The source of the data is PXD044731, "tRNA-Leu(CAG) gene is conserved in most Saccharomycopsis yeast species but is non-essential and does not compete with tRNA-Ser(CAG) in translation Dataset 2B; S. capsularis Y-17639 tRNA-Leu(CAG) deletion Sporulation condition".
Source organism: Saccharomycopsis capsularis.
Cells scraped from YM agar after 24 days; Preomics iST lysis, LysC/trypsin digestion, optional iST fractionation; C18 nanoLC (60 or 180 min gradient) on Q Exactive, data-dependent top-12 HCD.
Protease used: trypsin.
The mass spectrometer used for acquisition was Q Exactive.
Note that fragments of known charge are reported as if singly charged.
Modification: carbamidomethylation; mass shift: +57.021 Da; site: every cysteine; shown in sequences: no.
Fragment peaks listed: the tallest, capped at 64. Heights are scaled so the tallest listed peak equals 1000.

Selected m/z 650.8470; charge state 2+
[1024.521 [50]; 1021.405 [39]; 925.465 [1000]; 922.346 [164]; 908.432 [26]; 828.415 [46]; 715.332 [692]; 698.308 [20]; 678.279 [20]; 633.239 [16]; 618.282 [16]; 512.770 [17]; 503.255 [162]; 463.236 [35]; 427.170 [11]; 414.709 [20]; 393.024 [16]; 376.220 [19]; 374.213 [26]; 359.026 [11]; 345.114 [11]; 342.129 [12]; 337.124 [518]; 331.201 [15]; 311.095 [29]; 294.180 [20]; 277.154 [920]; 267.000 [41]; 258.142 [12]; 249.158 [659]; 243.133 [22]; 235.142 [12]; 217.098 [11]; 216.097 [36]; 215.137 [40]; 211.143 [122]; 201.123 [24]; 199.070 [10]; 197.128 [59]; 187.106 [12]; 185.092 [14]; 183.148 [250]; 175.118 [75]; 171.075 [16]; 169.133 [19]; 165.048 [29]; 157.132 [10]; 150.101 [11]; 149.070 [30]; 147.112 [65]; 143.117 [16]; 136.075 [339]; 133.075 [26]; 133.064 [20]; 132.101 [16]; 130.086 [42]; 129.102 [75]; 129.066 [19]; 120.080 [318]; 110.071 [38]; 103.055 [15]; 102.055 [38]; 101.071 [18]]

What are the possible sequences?
IYVPLPDEQAR
Reliability: 99%

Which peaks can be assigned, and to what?
y1+ 175.118; y3+ 374.213; y4+ 503.255; y5+ 618.282; y6+ 715.332; y7+ 828.415; y7++ 414.709; y8+ 925.465; y8++ 463.236; y9+ 1024.521; y9++ 512.770; b2+ 277.154; b3+ 376.220; y6-NH3+ 698.308; y8-NH3+ 908.432; a2+ 249.158; int(VP-CO) 169.133; int(PL-CO) 183.148; int(VP) 197.128; int(PL) 211.143; int(PDE) 342.129; imm. Q 101.071; imm. E 102.055; imm. Y 136.075